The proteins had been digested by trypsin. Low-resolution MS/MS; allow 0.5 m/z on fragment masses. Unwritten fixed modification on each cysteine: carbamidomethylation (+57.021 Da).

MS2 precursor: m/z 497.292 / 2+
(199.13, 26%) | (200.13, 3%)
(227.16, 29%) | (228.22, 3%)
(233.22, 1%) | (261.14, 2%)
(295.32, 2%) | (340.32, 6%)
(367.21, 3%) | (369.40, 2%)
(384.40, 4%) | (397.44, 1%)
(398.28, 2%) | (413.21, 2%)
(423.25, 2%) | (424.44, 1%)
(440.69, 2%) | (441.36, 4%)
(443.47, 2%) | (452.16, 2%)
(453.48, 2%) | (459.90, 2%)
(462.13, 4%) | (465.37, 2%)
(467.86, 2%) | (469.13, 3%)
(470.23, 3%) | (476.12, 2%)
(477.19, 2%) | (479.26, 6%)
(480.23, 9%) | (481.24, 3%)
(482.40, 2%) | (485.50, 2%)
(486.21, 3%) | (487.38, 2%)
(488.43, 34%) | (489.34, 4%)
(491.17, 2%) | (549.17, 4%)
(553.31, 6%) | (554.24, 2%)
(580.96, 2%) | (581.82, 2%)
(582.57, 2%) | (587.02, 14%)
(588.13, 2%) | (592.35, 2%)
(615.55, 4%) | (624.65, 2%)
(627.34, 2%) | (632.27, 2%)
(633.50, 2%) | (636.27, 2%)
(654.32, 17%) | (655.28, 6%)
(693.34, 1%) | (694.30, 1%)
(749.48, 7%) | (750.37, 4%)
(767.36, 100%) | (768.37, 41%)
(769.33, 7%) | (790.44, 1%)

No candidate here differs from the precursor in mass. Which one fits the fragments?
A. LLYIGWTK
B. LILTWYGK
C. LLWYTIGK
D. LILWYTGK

B, peptide LILTWYGK.

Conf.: confident
Annotated peaks: [(767.36, "y6"), (768.37, "y6+i"), (488.43, "prec-H2O²⁺"), (227.16, "b2"), (199.13, "a2"), (654.32, "y5"), (749.48, "y6-H2O"), (340.32, "b3"), (553.31, "y4"), (655.28, "y5+i"), (441.36, "b4"), (367.21, "y3"), (423.25, "b4-H2O"), (554.24, "y4+i")]